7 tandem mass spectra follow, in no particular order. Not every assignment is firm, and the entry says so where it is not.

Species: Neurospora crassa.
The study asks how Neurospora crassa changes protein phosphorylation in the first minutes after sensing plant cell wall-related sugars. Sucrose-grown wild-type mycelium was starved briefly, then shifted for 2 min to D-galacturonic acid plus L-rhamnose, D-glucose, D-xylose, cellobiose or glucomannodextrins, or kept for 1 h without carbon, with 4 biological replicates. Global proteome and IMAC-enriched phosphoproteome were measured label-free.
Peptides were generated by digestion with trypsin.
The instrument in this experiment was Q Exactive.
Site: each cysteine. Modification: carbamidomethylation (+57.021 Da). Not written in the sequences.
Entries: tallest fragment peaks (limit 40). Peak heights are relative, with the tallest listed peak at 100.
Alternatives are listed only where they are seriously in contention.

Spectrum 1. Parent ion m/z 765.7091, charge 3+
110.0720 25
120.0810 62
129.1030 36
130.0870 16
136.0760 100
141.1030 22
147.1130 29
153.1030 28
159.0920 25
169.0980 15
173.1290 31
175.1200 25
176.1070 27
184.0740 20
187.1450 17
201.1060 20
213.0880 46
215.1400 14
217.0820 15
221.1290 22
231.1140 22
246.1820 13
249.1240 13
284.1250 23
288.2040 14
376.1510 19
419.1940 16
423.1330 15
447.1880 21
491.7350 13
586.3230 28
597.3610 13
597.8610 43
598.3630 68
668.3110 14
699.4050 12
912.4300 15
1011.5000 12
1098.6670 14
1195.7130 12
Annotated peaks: -
Candidate sequences: not identified

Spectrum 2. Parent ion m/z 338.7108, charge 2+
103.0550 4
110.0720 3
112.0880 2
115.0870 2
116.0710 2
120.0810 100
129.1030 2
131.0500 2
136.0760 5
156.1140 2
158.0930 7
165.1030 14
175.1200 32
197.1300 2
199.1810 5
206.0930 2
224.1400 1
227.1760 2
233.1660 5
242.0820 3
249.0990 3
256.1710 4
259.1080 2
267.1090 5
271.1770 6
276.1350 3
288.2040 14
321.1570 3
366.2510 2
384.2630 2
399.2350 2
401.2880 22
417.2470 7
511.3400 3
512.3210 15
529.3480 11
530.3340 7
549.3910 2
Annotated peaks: -
Candidate sequences: not identified

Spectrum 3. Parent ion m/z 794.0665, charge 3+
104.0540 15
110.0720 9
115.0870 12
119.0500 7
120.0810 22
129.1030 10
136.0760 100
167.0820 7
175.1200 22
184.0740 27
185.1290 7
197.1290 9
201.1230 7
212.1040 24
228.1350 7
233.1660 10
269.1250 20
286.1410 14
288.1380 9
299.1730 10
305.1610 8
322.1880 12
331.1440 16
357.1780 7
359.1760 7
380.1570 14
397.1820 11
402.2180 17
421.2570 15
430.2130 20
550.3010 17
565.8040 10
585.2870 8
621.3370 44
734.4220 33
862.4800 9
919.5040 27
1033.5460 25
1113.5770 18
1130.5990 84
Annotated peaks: -
Candidate sequences: none found

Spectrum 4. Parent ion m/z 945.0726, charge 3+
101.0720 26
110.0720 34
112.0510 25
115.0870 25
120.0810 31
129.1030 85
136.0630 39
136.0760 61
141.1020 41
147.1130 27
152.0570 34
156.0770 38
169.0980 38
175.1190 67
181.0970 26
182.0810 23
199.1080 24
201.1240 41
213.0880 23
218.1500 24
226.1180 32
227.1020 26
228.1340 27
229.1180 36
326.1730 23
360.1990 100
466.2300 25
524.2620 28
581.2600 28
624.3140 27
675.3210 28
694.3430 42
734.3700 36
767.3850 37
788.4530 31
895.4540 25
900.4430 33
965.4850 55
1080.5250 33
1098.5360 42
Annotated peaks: -
Candidate sequences: none found

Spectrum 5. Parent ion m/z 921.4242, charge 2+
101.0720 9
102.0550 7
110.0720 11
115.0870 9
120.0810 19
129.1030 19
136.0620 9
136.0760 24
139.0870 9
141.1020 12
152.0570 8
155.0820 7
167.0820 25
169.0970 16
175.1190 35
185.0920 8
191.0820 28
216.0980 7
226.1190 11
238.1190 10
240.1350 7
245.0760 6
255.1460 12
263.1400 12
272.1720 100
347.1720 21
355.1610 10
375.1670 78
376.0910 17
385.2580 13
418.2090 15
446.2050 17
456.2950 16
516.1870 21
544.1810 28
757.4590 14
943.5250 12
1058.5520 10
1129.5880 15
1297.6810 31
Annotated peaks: -
Candidate sequences: unidentified

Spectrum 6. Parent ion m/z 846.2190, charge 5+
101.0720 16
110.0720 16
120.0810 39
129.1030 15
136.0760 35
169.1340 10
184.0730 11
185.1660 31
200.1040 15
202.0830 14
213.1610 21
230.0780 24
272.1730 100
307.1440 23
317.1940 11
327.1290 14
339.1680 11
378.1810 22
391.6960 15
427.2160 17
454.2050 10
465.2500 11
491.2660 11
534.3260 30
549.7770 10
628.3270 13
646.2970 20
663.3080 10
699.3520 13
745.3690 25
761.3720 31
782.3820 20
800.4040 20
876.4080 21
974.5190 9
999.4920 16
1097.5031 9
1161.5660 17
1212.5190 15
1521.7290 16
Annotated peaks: -
Candidate sequences: unidentified

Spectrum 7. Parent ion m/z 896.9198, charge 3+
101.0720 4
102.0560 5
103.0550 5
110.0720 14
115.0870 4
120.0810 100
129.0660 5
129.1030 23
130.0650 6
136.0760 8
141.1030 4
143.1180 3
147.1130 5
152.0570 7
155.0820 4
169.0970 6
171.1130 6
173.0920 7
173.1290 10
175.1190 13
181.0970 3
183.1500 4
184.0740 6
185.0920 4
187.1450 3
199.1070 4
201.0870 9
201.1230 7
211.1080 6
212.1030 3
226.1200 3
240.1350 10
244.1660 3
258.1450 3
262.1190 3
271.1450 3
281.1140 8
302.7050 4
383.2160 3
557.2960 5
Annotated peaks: -
Candidate sequences: none found